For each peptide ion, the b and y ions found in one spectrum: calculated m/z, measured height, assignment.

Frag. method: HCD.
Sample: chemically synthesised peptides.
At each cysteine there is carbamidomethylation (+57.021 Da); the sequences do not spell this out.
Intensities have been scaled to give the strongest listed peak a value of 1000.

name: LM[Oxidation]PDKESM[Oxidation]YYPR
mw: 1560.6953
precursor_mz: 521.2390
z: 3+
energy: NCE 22
mass_to_charge: [175.119, 261.127, 272.172, 299.653, 373.171, 409.192, 416.687, 435.235, 482.709, 545.255, 564.241, 598.298, 602.769, 651.295, 724.813, 730.344, 745.334, 832.366, 961.408, 1089.503]
rel: [1, 121, 9, 1, 1, 1, 3, 5, 3, 14, 1, 9, 7, 1000, 17, 1, 1, 5, 4, 2]
assignment: ["y1", "b2", "y2", "y4(2+)", "y5(2+)", "b7(2+)", "y6(2+)", "y3", "b8(2+)", "y8(2+)", "b9(2+)", "y4", "y9(2+)", "y10(2+)", "y11(2+)", "b6", "y5", "y6", "y7", "y8"]

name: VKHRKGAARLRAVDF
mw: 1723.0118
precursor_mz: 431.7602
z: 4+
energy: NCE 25
mass_to_charge: [166.086, 228.171, 453.937, 499.623, 520.318, 538.304, 542.322, 602.352]
rel: [24, 38, 36, 1000, 56, 21, 465, 20]
assignment: ["y1", "b2", "y12(3+)", "y13(3+)", "b14(3+)", "y10(2+)", "y14(3+)", "y11(2+)"]

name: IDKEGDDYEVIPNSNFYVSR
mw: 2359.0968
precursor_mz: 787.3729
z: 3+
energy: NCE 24
mass_to_charge: [175.119, 229.118, 262.151, 357.213, 361.219, 436.717, 468.701, 486.256, 493.738, 524.283, 533.222, 542.265, 543.277, 582.756, 598.807, 639.298, 658.304, 671.351, 773.331, 785.394, 872.426, 909.421, 918.918, 936.395, 986.469, 1002.453, 1065.437, 1083.522, 1164.505, 1196.606, 1277.590, 1295.674]
rel: [10, 25, 33, 13, 26, 1, 12, 14, 4, 51, 146, 1000, 136, 181, 114, 20, 19, 28, 17, 27, 65, 2, 2, 48, 54, 2, 154, 775, 284, 35, 158, 7]
assignment: ["y1", "b2", "y2", "b3", "y3", "y7(2+)", "b8(2+)", "b4", "y8(2+)", "y4", "b9(2+)", "y9(2+)", "b5", "b10(2+)", "y10(2+)", "b11(2+)", "b6", "y5", "b7", "y6", "y7", "y15(2+)", "b16(2+)", "b8", "y8", "y17(2+)", "b9", "y9", "b10", "y10", "b11", "y11"]

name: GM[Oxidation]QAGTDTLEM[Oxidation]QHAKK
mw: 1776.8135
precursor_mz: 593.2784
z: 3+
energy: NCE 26
mass_to_charge: [147.113, 205.064, 275.208, 333.123, 346.245, 404.160, 483.304, 500.766, 551.290, 608.803, 659.327, 687.838, 723.356, 758.398, 787.386, 887.440, 1000.524, 1101.572]
rel: [33, 314, 12, 164, 12, 97, 9, 9, 73, 78, 91, 718, 705, 15, 1000, 38, 10, 8]
assignment: ["y1", "b2", "y2", "b3", "y3", "b4", "y4", "y8(2+)", "y9(2+)", "y10(2+)", "y11(2+)", "y12(2+)", "y13(2+)", "y6", "y14(2+)", "y7", "y8", "y9"]

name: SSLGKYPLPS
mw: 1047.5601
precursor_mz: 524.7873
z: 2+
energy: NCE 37
mass_to_charge: [175.071, 203.103, 288.155, 316.187, 345.177, 367.198, 413.239, 473.272, 576.303, 636.335, 704.398, 733.388, 761.419, 846.472, 874.503]
rel: [66, 1000, 9, 10, 26, 17, 47, 40, 18, 176, 31, 39, 27, 44, 9]
assignment: ["b2", "y2", "b3", "y3", "b4", "b7(2+)", "y4", "b5", "y5", "b6", "y6", "b7", "y7", "b8", "y8"]

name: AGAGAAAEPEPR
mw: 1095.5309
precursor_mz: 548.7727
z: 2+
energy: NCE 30
mass_to_charge: [129.066, 175.119, 200.103, 257.124, 272.172, 328.162, 399.199, 470.236, 498.267, 599.278, 627.310, 698.347, 769.384, 840.421, 897.442]
rel: [195, 123, 226, 291, 343, 372, 250, 83, 859, 83, 379, 1000, 946, 238, 330]
assignment: ["b2", "y1", "b3", "b4", "y2", "b5", "b6", "b7", "y4", "b8", "y5", "y6", "y7", "y8", "y9"]

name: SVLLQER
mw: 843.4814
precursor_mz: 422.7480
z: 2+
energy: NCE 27
mass_to_charge: [175.119, 187.108, 273.156, 300.192, 304.162, 329.698, 379.232, 413.276, 432.220, 545.304, 658.388, 757.457]
rel: [43, 284, 3, 70, 31, 50, 3, 3, 273, 415, 1000, 4]
assignment: ["y1", "b2", "y4(2+)", "b3", "y2", "y5(2+)", "y6(2+)", "b4", "y3", "y4", "y5", "y6"]

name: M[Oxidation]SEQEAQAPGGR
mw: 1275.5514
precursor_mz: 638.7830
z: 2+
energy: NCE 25
mass_to_charge: [175.119, 232.140, 235.075, 289.162, 364.117, 386.215, 457.252, 492.176, 521.749, 565.265, 585.310, 621.218, 656.347, 692.256, 785.390, 820.314, 891.351, 913.449, 988.404, 1042.491, 1129.523]
rel: [17, 8, 205, 41, 169, 1000, 469, 111, 24, 4, 232, 147, 370, 108, 264, 139, 311, 295, 9, 132, 38]
assignment: ["y1", "y2", "b2", "y3", "b3", "y4", "y5", "b4", "y10(2+)", "y11(2+)", "y6", "b5", "y7", "b6", "y8", "b7", "b8", "y9", "b9", "y10", "y11"]